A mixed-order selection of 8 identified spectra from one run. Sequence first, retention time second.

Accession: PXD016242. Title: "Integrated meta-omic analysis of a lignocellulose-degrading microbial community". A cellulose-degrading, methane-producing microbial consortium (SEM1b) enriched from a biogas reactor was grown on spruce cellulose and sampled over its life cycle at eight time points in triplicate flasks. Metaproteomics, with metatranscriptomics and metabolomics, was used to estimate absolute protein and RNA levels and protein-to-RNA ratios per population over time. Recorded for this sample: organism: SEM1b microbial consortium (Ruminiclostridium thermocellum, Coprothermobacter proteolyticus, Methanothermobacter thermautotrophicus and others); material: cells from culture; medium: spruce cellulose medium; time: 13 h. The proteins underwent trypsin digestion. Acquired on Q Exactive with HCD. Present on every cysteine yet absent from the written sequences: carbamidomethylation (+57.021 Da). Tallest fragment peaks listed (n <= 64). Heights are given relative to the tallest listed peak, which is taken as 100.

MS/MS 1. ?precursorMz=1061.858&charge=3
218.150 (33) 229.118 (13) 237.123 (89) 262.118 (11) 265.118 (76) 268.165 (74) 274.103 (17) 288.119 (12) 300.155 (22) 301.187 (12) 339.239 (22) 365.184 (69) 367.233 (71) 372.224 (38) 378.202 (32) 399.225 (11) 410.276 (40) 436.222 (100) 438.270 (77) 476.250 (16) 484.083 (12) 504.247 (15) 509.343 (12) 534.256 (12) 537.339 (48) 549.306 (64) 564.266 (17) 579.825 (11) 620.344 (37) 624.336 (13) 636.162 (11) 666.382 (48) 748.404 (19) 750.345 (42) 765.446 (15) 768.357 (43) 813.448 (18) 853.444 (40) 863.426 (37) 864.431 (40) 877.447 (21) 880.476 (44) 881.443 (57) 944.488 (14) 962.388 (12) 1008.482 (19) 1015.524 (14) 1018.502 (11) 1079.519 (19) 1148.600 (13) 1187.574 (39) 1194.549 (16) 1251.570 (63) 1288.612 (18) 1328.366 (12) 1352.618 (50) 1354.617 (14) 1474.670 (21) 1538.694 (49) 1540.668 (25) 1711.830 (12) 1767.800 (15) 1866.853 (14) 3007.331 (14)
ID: TYLEGFGIPGLVAVEVDATGDAMEQALAM(+15.99)AK
Estimated confidence: 99%
What each peak is:
436.222 y(4)
237.123 a(2)
438.270 internal PGLVA
265.118 b(2)
268.165 internal GIP
367.233 internal PGLV
365.184 y(3)
549.306 y(5)
1251.570 y(12)
881.443 b(8)
1352.618 y(13)
1538.694 y(15)
537.339 internal PGLVAV
768.357 b(7)
750.345 b(7)-18
853.444 a(8)
864.431 b(8)-18+i
1187.574 y(12)-64
372.224 y(4)-64
863.426 b(8)-18
620.344 y(6)
218.150 y(2)
378.202 b(3)
300.155 internal LEG
877.447 y(8)
1079.519 y(10)
748.404 y(7)
1008.482 y(9)
1288.612 y(13)-64
813.448 y(8)-64
564.266 b(5)
274.103 internal TGD
1194.549 y(11)
944.488 y(9)-64
1015.524 y(10)-64
1148.600 b(11)
229.118 internal VE
301.187 y(3)-64
288.119 internal DAT
399.225 internal VAVE
262.118 internal GFG
tR = 77.4 min

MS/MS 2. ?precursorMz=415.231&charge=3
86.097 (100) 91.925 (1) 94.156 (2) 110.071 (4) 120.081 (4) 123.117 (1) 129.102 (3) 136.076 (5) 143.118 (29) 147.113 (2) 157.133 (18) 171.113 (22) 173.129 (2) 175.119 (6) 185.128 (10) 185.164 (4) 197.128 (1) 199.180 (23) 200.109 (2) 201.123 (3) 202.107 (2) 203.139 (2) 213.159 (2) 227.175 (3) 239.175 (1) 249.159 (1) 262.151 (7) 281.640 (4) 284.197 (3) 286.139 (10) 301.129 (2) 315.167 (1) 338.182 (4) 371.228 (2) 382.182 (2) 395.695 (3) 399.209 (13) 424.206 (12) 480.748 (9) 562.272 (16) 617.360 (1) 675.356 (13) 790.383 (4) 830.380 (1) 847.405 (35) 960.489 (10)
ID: VAIIGDIYHSR
Estimated confidence: 99%
What each peak is:
86.097 imm L/I
847.405 y(7)
143.118 a(2)
199.180 internal II-28
171.113 b(2)
157.133 internal AI-28
562.272 y(4)
675.356 y(5)
399.209 y(3)
424.206 y(7)^2
185.128 internal AI
960.489 y(8)
286.139 internal IGD
480.748 y(8)^2
262.151 y(2)
175.119 y(1)
136.076 imm Y
110.071 imm H
338.182 y(5)^2
790.383 y(6)
281.640 y(4)^2
395.695 y(6)^2
227.175 internal II
284.197 b(3)
382.182 y(3)-17
200.109 y(3)^2
301.129 internal YH
830.380 y(7)-17
tR = 20.1 min

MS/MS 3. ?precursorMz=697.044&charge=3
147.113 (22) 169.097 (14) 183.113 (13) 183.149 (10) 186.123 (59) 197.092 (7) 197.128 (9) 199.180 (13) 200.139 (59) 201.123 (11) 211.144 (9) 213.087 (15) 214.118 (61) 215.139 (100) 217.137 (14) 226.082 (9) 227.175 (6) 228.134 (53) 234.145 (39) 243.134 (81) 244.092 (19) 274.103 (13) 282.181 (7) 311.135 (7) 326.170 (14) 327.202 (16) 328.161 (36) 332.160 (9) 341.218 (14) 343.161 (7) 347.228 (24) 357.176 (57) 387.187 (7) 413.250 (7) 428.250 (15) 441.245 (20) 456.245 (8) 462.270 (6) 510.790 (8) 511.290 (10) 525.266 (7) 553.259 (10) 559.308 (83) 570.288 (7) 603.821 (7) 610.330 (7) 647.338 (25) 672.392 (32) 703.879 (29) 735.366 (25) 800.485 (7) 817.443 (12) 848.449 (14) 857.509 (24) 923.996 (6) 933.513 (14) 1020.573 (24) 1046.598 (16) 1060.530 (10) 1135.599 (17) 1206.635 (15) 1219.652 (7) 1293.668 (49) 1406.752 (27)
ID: LENVNIISADYGKLPDISK
Estimated confidence: 99%
What each peak is:
215.139 a(2)
559.308 y(5)
243.134 b(2)
214.118 internal NV
200.139 internal NI-28
186.123 internal GK
357.176 b(3)
228.134 internal NI
1293.668 y(12)
234.145 y(2)
328.161 internal NVN
672.392 y(6)
703.879 y(13)^2
1406.752 y(13)
647.338 y(12)^2
347.228 y(3)
1020.573 y(9)
857.509 y(8)
147.113 y(1)
441.245 internal NVNI
244.092 internal EN
1135.599 y(10)
327.202 internal VNI
428.250 a(4)
213.087 internal PD
1206.635 y(11)
341.218 internal NII
326.170 internal LPD
183.113 internal IS-18
199.180 internal II-28
274.103 internal SAD
817.443 y(15)^2
201.123 internal IS
183.149 internal LP-28
553.259 b(5)-17
226.082 internal EN-18
211.144 internal LP
456.245 b(4)
510.790 y(9)^2
603.821 y(11)^2
570.288 b(5)
387.187 internal ISAD
800.485 y(7)
343.161 internal ENV
462.270 internal YGKL
227.175 internal II
923.996 y(17)^2
tR = 33.1 min

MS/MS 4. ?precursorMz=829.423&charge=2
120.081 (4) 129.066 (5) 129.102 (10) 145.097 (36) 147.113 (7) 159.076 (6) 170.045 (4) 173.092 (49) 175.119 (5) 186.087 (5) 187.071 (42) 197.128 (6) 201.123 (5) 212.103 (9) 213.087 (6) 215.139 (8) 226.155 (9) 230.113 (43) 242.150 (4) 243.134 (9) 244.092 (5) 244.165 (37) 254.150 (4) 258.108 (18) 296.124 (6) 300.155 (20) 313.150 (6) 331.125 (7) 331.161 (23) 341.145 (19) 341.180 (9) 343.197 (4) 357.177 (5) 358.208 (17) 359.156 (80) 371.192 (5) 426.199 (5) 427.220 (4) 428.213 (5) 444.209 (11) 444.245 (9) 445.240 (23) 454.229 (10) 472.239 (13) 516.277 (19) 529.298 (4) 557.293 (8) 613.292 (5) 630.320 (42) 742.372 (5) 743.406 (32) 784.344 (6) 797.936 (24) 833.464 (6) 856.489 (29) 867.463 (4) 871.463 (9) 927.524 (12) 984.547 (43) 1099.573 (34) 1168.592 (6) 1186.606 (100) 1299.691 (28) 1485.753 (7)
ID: TAGEISDGALINASNPK
Estimated confidence: 99%
What each peak is:
1186.606 y(12)
359.156 b(4)
173.092 b(2)
230.113 b(3)
984.547 y(10)
630.320 y(6)
187.071 internal GE
244.165 y(2)
145.097 a(2)
1099.573 y(11)
743.406 y(7)
856.489 y(8)
1299.691 y(13)
331.161 a(4)
445.240 y(4)
300.155 internal GEI
516.277 y(5)
341.145 b(4)-18
258.108 internal AGE
358.208 y(3)
472.239 b(5)
927.524 y(9)
454.229 b(5)-18
129.102 y(1)-18
444.245 a(5)
341.180 y(3)-17
243.134 internal EI
212.103 b(3)-18
226.155 y(2)-18
215.139 internal EI-28
331.125 internal SDGA
1485.753 y(15)
147.113 y(1)
1168.592 y(12)-18
159.076 internal AS
784.344 b(9)-18
201.123 internal IS
613.292 y(6)-17
186.087 internal NA
129.066 internal AG
244.092 internal DGA
371.192 internal AGEI
357.177 internal DGAL
428.213 y(4)-17
242.150 internal GAL
tR = 19.3 min

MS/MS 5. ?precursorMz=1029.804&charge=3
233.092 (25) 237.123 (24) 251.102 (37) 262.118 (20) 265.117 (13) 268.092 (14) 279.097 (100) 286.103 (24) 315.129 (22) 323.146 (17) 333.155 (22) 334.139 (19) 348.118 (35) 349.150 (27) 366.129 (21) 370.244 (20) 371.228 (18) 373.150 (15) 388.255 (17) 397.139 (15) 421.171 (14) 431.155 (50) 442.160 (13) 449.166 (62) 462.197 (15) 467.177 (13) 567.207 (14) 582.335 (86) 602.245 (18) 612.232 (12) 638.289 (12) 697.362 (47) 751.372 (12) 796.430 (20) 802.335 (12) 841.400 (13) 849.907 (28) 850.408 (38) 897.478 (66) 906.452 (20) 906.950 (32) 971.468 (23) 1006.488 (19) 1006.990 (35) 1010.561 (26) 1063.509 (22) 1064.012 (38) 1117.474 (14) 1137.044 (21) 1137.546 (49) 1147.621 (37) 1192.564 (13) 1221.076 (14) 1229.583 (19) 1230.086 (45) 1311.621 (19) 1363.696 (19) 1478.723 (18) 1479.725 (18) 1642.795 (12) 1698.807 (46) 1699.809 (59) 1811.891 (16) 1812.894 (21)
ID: YDSTYGQFNAEIGYDTDHITVDGHQIK
Estimated confidence: 99%
What each peak is:
279.097 b(2)
582.335 y(5)
897.478 y(8)
449.166 b(4)-18
1699.809 y(15)+i
1137.546 y(20)^2+i
697.362 y(6)
1698.807 y(15)
1230.086 y(22)^2+i
1064.012 y(19)^2+i
850.408 y(15)^2+i
251.102 a(2)
1147.621 y(10)
1006.990 y(18)^2+i
348.118 b(3)-18
906.950 y(16)^2+i
849.907 y(15)^2
349.150 internal YGQ
1010.561 y(9)
237.123 internal TY-28
1063.509 y(19)^2
333.155 internal GQF
315.129 internal NAE
1812.894 y(16)+i
366.129 b(3)
1137.044 y(20)^2
796.430 y(7)
262.118 internal FN
370.244 y(3)-18
906.452 y(16)^2
1229.583 y(22)^2
1006.488 y(18)^2
1363.696 y(12)
1479.725 y(13)+i
371.228 y(3)-17
1478.723 y(13)
323.146 internal GHQ
388.255 y(3)
1811.891 y(16)
462.197 internal FNAE
1221.076 y(22)-17^2
1192.564 y(21)-17^2
467.177 b(4)
841.400 y(15)-17^2
265.117 internal TY
612.232 b(5)-18
tR = 31.3 min

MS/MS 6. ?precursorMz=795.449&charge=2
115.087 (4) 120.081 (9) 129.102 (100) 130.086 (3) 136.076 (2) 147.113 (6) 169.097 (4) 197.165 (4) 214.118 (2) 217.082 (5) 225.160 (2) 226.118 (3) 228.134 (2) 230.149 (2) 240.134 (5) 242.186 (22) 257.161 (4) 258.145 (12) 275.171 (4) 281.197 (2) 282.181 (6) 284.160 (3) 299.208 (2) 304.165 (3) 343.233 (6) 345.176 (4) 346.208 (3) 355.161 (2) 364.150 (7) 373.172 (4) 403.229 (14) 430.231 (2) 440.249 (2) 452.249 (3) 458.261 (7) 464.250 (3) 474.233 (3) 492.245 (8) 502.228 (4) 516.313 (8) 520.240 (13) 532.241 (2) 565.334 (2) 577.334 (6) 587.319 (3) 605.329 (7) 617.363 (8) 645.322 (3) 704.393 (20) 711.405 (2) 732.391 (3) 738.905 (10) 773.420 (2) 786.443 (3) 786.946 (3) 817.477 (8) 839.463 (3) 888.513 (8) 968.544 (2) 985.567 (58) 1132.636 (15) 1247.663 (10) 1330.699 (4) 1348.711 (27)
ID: IKTDFPAISTLGAQK
Estimated confidence: 99%
What each peak is:
129.102 y(1)-18
985.567 y(10)
1348.711 y(13)
242.186 b(2)
704.393 y(7)
1132.636 y(11)
403.229 y(4)
258.145 y(2)-17
1247.663 y(12)
738.905 y(14)^2
120.081 imm F
492.245 internal KTDF
516.313 y(5)
888.513 y(9)
617.363 y(6)
817.477 y(8)
605.329 b(5)
458.261 b(4)
364.150 internal TDF
147.113 y(1)
343.233 b(3)
577.334 a(5)
282.181 internal PAI
217.082 internal TD
275.171 y(2)
345.176 internal KTD
169.097 internal PA
257.161 y(2)-18
1330.699 y(13)-18
130.086 y(1)-17
346.208 y(3)
587.319 b(5)-18
786.946 parent-18^2+i
786.443 parent-18^2
230.149 internal KT
225.160 b(2)-17
968.544 y(10)-17
440.249 b(4)-18
773.420 b(7)
tR = 23.4 min

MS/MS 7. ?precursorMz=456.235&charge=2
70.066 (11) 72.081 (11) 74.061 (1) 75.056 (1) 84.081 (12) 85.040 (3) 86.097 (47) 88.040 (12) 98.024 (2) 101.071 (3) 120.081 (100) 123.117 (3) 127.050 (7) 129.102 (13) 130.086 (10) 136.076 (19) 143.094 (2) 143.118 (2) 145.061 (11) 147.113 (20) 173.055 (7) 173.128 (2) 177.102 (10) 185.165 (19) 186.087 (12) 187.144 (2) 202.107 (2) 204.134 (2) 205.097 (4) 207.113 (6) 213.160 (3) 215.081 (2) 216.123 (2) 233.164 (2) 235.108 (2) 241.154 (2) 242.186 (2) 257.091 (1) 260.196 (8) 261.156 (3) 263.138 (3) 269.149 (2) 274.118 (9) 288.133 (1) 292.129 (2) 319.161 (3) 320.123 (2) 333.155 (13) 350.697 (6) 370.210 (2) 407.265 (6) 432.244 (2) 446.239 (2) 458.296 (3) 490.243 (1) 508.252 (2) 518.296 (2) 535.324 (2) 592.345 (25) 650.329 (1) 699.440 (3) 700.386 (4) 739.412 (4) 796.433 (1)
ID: DGFGQFLK
Estimated confidence: 99%
What each peak is:
120.081 imm F
86.097 imm L/I
592.345 y(5)
147.113 y(1)
129.102 y(1)-18
333.155 internal FGQ
84.081 imm K-17
88.040 a(1)
186.087 internal GQ
145.061 a(2)
177.102 internal GF-28
130.086 y(1)-17
260.196 y(2)
173.055 b(2)
407.265 y(3)
205.097 internal GF
739.412 y(6)
101.071 imm Q
292.129 a(3)
370.210 y(6)^2
535.324 y(4)
446.239 internal GQFL
242.186 y(2)-18
518.296 y(4)-17
320.123 b(3)
796.433 y(7)
tR = 30.0 min

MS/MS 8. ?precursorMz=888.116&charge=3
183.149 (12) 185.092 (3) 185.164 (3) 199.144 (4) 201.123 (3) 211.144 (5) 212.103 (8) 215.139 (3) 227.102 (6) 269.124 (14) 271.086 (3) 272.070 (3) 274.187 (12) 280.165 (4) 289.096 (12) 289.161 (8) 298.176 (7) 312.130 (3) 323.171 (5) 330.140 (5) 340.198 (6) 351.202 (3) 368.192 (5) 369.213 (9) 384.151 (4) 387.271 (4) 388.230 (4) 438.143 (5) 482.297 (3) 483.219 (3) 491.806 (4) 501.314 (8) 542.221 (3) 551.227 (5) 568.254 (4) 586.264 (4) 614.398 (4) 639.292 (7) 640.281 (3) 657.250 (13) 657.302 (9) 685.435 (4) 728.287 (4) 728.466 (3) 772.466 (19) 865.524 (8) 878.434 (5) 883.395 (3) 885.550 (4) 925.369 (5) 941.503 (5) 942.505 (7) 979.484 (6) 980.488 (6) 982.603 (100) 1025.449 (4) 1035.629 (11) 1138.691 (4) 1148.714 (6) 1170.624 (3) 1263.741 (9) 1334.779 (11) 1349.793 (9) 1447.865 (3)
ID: QCPSIAPEWEDPNGVPISAILVGGR
Estimated confidence: 99%
What each peak is:
982.603 y(10)
772.466 y(8)
269.124 internal PNG
657.250 internal PEWED
183.149 internal PI-28
289.096 b(2)
1349.793 y(14)
369.213 internal PSIA
657.302 b(6)
289.161 y(3)
501.314 y(5)
212.103 internal PN
298.176 internal PSI
639.292 b(6)-18
227.102 internal PE
211.144 internal PI
368.192 internal PNGV
614.398 y(6)
280.165 internal PSI-18
491.806 y(10)^2
388.230 y(4)
384.151 internal DPNG
685.435 y(7)
1138.691 y(12)
568.254 b(5)-18
885.550 y(9)
586.264 b(5)
272.070 b(2)-17
185.092 internal PS
271.086 b(2)-18
482.297 internal PISAI
542.221 internal PEWE
201.123 internal SI
883.395 b(8)
640.281 b(6)-17
tR = 53.5 min